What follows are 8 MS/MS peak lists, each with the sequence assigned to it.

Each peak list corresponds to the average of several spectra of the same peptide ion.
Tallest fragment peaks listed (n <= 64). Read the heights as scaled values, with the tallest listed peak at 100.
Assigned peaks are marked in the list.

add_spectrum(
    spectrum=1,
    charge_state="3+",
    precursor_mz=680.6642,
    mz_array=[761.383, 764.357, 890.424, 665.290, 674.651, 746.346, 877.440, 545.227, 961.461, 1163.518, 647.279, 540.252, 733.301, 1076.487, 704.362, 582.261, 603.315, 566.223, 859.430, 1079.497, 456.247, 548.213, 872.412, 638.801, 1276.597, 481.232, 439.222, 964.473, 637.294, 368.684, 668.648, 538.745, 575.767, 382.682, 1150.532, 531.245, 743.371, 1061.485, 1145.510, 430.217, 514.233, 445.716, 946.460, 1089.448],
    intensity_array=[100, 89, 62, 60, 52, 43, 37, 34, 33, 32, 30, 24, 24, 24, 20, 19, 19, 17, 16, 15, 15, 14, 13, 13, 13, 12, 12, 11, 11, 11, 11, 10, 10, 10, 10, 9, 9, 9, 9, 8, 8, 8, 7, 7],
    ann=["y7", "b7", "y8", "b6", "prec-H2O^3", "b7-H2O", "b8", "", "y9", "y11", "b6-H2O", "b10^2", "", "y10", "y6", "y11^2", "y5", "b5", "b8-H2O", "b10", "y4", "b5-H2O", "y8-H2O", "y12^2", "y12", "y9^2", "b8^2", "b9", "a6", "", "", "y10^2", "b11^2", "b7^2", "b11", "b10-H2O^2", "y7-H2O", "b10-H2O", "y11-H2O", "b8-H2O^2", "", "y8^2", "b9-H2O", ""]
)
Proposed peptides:
- EQGHNVVLSDAEGTFHATK, 0.99
Elemental formula: C87H134N26O31
Calculated monoisotopic mass: 2038.9708 Da

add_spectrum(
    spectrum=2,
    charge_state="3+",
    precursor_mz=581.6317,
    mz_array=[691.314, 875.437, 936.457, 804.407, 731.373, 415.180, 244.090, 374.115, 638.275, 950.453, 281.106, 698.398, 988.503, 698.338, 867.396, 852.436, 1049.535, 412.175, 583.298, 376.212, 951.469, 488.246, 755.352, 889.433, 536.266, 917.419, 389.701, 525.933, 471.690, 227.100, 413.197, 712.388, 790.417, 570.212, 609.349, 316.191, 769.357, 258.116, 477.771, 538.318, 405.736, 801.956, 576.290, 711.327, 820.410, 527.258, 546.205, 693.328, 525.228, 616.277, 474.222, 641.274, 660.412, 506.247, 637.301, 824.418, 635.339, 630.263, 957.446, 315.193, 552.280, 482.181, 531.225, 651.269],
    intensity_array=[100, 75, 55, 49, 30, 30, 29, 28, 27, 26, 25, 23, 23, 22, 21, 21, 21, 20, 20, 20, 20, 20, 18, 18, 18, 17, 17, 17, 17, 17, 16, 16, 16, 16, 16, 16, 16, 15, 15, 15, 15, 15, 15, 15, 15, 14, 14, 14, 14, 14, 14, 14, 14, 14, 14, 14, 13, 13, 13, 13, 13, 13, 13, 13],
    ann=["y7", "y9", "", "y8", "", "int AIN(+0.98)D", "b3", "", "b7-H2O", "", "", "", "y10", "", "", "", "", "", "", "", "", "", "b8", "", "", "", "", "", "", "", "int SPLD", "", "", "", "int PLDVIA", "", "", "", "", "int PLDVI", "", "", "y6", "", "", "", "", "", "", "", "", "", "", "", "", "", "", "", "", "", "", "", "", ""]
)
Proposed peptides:
- GDASPLDVIAIN(+0.98)DTGGVK, 0.90
Elemental formula: C74H123N19O29
Calculated monoisotopic mass: 1741.8734 Da
Protein: Glyceraldehyde-3-phosphate dehydrogenase A, chloroplastic (GAPA, P09315)
Residues: 90-107

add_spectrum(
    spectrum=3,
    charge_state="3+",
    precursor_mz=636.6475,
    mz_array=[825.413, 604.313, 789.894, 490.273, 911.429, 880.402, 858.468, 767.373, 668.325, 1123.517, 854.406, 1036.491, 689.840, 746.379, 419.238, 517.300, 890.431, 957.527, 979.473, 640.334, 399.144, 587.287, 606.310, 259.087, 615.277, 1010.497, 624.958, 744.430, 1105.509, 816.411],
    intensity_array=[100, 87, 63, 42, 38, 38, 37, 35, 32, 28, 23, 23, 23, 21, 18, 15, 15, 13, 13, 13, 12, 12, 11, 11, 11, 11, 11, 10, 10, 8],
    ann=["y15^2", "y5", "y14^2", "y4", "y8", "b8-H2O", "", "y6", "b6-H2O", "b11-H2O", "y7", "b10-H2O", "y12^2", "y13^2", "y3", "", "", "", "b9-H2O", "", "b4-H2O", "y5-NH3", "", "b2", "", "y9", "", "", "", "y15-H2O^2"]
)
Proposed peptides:
- EEASLRPDVGSYNALMR, 0.99
Elemental formula: C80H130N24O28S
Calculated monoisotopic mass: 1906.9207 Da

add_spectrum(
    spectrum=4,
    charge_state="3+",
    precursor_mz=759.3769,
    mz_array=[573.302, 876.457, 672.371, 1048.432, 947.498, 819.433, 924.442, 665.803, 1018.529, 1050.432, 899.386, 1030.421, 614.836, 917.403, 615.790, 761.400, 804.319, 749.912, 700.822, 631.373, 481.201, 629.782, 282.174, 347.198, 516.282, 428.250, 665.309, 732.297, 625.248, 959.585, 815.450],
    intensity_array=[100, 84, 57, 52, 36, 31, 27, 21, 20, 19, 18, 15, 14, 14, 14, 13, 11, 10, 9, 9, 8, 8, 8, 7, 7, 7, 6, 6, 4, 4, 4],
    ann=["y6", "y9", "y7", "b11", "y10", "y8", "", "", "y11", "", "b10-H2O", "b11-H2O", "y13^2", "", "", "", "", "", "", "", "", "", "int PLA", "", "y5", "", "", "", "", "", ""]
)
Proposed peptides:
- GLGLDAN(+0.98)GMSMPLAAGFVGQAAAR, 0.90
Elemental formula: C97H158N28O31S2
Calculated monoisotopic mass: 2275.1089 Da

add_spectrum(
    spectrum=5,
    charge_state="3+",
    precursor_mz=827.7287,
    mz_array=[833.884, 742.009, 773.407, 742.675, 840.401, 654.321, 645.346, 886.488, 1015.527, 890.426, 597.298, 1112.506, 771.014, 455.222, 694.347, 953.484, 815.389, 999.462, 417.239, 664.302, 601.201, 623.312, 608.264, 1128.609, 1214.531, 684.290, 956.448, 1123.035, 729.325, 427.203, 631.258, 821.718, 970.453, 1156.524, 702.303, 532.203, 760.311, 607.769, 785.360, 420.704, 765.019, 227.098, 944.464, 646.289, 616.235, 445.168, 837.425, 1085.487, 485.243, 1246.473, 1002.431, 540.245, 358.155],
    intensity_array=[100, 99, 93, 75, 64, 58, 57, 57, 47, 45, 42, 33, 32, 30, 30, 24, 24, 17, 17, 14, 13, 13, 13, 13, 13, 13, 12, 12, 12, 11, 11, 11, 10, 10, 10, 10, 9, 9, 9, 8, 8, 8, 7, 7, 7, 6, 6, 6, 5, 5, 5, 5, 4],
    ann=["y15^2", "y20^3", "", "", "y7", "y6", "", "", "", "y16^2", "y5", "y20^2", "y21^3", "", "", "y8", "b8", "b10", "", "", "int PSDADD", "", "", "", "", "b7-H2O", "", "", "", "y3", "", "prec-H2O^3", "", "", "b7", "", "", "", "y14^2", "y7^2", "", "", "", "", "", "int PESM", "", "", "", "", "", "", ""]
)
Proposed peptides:
- GLSPESMLPSDADDLLWGGIHDR, 0.90
Elemental formula: C107H165N29O37S
Calculated monoisotopic mass: 2480.1642 Da

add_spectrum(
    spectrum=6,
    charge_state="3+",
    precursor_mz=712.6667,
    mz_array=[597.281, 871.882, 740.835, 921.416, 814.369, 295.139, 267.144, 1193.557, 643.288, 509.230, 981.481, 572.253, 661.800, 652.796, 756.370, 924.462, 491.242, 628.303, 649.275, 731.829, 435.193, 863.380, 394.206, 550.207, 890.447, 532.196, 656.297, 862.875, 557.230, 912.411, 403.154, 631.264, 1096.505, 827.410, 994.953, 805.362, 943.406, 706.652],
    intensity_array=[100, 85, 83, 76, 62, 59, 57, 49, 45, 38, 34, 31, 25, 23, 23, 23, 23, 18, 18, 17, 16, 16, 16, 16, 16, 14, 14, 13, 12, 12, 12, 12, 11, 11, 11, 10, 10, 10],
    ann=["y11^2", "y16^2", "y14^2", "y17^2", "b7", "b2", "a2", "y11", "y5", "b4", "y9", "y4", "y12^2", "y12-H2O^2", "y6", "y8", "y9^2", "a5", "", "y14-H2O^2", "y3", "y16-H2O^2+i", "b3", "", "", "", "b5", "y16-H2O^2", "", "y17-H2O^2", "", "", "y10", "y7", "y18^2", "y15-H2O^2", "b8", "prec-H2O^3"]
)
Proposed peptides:
- FFVDFGTEPDGPALAHEMR, 0.99
Elemental formula: C97H138N24O29S
Calculated monoisotopic mass: 2134.9782 Da

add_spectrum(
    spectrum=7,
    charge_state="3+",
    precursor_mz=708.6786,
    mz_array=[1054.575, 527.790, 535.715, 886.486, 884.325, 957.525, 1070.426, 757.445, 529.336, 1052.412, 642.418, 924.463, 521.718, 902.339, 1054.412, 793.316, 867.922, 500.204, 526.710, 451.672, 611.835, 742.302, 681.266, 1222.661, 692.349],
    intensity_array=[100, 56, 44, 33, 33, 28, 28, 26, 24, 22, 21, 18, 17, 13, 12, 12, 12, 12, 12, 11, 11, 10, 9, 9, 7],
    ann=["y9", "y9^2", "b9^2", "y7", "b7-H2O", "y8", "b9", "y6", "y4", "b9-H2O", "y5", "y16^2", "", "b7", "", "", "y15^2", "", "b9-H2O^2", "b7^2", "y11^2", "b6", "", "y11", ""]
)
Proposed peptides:
- EM(+15.99)IQSHC(+57.02)PAPAEDIQILR, 0.99
Elemental formula: C89H146N26O30S2
Calculated monoisotopic mass: 2123.0140 Da

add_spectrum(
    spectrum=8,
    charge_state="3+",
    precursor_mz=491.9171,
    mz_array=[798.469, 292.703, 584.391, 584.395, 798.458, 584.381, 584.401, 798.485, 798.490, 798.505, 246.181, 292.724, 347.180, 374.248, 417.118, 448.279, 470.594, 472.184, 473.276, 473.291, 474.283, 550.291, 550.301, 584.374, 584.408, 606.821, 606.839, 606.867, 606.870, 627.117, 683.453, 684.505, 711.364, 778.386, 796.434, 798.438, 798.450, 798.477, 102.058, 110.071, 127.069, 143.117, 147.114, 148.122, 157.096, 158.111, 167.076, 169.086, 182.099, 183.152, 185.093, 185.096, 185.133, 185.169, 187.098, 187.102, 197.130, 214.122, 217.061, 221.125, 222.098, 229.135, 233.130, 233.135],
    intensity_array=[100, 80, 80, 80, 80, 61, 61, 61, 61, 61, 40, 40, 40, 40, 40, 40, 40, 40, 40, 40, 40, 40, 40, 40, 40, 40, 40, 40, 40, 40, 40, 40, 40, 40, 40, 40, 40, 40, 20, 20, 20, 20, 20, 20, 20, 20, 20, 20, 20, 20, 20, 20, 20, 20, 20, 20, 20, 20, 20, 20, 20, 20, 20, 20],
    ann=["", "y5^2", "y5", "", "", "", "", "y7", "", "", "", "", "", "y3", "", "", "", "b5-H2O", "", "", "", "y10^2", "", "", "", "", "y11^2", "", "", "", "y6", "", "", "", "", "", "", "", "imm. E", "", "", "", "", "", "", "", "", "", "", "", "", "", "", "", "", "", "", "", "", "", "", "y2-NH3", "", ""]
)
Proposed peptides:
- GGM(+15.99)LDGEDVPLKAR, 0.90
Elemental formula: C61H104N18O22S
Calculated monoisotopic mass: 1472.7293 Da

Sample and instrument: Origin (species): Zea mays. Which fragmentation method? CID.